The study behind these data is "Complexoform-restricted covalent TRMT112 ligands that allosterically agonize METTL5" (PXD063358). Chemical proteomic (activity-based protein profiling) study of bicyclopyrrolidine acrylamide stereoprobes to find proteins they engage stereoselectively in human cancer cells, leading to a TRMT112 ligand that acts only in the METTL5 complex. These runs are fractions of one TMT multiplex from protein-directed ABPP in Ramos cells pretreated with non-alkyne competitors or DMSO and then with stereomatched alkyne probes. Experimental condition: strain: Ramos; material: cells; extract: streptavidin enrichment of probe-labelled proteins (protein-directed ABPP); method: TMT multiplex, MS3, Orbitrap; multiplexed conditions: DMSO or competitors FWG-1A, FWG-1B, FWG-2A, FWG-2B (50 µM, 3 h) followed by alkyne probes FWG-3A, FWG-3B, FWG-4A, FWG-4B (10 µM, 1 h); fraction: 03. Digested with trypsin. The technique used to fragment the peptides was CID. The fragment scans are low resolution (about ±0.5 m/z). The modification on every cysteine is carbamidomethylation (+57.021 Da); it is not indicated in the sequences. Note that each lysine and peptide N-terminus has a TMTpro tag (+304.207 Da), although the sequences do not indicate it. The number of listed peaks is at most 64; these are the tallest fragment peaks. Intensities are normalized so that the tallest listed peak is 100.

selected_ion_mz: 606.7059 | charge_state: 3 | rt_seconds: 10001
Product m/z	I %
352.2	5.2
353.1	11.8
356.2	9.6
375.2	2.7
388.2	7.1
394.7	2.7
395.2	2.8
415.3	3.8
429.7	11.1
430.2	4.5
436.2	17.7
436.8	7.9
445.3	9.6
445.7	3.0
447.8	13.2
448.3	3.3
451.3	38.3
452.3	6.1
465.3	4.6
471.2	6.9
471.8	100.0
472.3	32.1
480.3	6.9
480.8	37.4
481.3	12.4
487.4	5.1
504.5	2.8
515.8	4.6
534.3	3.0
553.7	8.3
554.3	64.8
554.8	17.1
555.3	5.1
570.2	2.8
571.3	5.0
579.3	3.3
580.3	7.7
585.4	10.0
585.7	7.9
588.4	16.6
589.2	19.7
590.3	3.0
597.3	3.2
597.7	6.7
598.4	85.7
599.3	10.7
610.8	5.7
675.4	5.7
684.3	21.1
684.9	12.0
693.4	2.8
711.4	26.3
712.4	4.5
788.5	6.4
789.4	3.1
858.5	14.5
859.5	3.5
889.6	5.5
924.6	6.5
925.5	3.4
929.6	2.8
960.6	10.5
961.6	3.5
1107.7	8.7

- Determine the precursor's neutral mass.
  From (m/z − 1.00728) × 3 we get 1817.096 Da.

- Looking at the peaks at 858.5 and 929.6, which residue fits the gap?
  Spacing 71.1 -> alanine (A), residue mass 71.0.

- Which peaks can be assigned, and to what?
  - 451.3: y1
- 598.4: y2
- 711.4: y3
- 356.2: y3²⁺
- 858.5: y4
- 429.7: y4²⁺
- 929.6: y5
- 465.3: y5²⁺
- 515.8: y6²⁺
- 675.4: b4
- 788.5: b5
- 394.7: b5²⁺
- 889.6: b6
- 445.3: b6²⁺
- 960.6: b7
- 480.8: b7²⁺
- 1107.7: b8
- 554.3: b8²⁺
- 684.3: b10²⁺
- 580.3: y2-H2O
- 693.4: y3-H2O
- 436.2: b6-H2O²⁺
- 471.8: b7-H2O²⁺
- 534.3: a3
- 452.3: y1 M+1
- 599.3: y2 M+1
- 712.4: y3 M+1
- 789.4: b5 M+1
- 859.5: y4 M+1
- 961.6: b7 M+1

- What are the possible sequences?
  SVAIITAFLM(ox)K (secure, 99%)

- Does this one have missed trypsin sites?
  No, none.